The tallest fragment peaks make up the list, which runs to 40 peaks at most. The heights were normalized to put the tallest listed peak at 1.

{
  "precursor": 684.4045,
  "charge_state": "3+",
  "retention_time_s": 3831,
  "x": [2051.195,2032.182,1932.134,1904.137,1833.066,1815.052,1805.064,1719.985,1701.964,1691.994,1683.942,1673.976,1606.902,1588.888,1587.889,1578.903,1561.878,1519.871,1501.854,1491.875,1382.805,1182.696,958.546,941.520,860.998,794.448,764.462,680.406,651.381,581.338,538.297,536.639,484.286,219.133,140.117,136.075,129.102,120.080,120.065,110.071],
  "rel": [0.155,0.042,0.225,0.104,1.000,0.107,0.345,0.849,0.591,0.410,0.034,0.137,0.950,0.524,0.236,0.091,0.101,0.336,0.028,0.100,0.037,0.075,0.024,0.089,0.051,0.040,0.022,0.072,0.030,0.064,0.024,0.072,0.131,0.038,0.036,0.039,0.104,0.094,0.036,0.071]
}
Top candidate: LRVDPVNFKLLSHSLLVT
Confidence: 0.99
Other candidates: n/a
Molecular formula: C95H159N25O25; Theoretical neutral mass: 2050.1939 Da; Share of listed intensity explained: 88%; Cleavages seen: 12 of 17; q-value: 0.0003; Measured neutral mass: 2050.192 Da; Residues whose order the peaks leave open: L1-D4, K9-L10, L11-S12
Ions assigned: 110.071 H immonium; 120.065 y1+; 120.080 F immonium; 219.133 y2+; 484.286 b4+; 581.338 b5+; 651.381 y6-H2O+; 680.406 b6+; 794.448 b7+; 941.520 b8+; 1182.696 b10+; 1382.805 b12+; 1491.875 a13+; 1501.854 b13-H2O+; 1519.871 b13+; 1578.903 a14+; 1588.888 b14-H2O+; 1606.902 b14+; 1691.994 a15+; 1701.964 b15-H2O+; 1719.985 b15+; 1805.064 a16+; 1815.052 b16-H2O+; 1833.066 b16+; 1904.137 a17+; 1932.134 b17+; 2051.195 precursor+

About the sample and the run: Sampled organism(s): Bos taurus. Cell lysis, BoLA-I depletion then BoLA-DR immunoaffinity capture (ILA-21), acid elution, RP-HPLC fractionation with odd/even pooling; nanoLC-MS/MS on PepMap C18, HCD top20 on Orbitrap Fusion Lumos or Q Exactive HF-X. No enzymatic digestion preceded the measurement of these peptides.